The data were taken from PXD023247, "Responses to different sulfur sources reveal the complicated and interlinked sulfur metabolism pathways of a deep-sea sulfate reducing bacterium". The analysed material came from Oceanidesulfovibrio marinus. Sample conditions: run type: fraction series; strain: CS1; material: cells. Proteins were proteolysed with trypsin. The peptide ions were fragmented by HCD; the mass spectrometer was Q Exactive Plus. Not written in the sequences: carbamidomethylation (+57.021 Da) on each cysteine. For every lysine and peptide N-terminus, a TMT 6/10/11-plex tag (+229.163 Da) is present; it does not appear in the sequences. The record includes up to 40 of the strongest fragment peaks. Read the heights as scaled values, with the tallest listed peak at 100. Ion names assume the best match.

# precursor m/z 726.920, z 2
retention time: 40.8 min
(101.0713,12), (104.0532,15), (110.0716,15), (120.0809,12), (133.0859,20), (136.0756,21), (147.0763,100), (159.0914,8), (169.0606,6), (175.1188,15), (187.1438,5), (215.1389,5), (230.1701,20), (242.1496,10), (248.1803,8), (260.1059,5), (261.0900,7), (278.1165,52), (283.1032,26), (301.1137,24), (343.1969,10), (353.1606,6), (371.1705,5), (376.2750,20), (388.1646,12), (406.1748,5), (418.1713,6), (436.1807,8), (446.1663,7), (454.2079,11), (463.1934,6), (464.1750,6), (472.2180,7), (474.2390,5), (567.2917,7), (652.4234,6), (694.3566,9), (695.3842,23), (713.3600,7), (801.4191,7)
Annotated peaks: none made
Likeliest peptide: unassigned